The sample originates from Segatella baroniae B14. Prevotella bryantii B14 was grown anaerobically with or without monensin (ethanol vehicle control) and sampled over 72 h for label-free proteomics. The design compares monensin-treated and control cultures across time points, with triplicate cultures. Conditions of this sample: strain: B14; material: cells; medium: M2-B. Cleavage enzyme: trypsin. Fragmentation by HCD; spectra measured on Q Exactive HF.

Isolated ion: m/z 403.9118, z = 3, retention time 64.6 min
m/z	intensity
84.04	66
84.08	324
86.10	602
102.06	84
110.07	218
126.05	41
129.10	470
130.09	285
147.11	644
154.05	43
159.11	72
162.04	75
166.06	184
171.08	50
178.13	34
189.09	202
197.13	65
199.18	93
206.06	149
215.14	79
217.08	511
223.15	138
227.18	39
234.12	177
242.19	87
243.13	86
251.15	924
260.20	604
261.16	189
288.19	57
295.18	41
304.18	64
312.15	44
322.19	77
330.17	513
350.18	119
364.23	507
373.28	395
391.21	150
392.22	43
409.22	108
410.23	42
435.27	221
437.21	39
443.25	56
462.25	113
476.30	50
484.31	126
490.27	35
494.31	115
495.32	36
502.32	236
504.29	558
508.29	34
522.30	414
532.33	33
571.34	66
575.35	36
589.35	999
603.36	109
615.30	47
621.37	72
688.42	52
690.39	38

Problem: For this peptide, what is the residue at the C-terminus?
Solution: K = lysine.

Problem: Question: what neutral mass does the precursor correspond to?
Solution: That works out to 1208.714 Da: (m/z − 1.00728) × 3.

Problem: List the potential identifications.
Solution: IHLASVSELLK (prob. 0.99)

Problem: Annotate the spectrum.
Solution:
84.04,imm. E-H2O
84.08,imm. K-NH3
86.10,imm. L/I
102.06,imm. E
110.07,imm. H
129.10,y1-H2O
130.09,y1-NH3
147.11,y1
189.09,internal-SE-CO
199.18,internal-LL-CO
215.14,internal-EL-CO
217.08,internal-SE
223.15,a2
227.18,internal-LL
242.19,y2-H2O
243.13,internal-EL
251.15,b2
260.20,y2
295.18,y5++
312.15,internal-SEL-H2O
322.19,internal-HLA
330.17,internal-SEL
364.23,b3
373.28,y3
409.22,internal-HLAS
435.27,b4
443.25,internal-SELL
484.31,y4-H2O
494.31,a5
502.32,y4
504.29,b5-H2O
522.30,b5
571.34,y5-H2O
589.35,y5
603.36,b6-H2O
621.37,b6
688.42,y6
690.39,b7-H2O

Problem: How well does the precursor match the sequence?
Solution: The m/z should be 403.9116 in theory, so the error is +0.6 ppm.

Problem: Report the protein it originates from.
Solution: Triosephosphate isomerase (tpiA_2, D8DVS6), residues 46 to 56.